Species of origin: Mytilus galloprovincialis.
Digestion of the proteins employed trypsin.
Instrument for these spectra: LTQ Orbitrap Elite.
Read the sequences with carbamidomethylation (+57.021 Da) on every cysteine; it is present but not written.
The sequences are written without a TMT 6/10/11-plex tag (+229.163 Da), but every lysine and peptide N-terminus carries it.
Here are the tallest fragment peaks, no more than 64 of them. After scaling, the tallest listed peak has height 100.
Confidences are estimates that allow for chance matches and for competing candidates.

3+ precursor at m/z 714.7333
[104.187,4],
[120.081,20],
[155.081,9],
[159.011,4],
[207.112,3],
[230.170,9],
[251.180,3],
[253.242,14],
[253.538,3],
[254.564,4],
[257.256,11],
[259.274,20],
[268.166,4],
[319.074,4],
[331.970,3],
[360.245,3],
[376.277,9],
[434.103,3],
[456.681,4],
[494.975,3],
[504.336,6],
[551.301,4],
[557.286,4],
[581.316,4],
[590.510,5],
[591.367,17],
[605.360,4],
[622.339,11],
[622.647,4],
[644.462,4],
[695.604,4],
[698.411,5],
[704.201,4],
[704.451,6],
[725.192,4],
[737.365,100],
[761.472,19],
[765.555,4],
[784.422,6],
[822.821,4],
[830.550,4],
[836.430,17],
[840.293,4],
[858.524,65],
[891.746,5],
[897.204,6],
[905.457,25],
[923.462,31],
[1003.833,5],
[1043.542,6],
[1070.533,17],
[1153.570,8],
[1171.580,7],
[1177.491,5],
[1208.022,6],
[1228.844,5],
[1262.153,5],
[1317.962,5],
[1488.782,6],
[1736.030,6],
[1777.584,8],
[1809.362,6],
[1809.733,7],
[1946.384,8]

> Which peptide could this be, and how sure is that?
GTYADVSFTLPGLSQK (prob. 99%)

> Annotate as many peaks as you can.
ion	m/z
immonium F	120.081
internal-PG	155.081
tag ion	230.170
internal-LPG	268.166
a2	360.245
y1	376.277
y2	504.336
b3	551.301
y3	591.367
b4	622.339
y4	704.451
b5	737.365
y5	761.472
b6	836.430
y6	858.524
b7-H2O	905.457
b7	923.462
b8	1070.533
b9-H2O	1153.570
b9	1171.580

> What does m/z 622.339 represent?
The signal at m/z 622.339 is annotated b4: the first 4 residues (GTYA), charge 1+.

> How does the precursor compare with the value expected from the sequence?
The theoretical value, m/z 714.7331, yields a relative error of +0.3 ppm.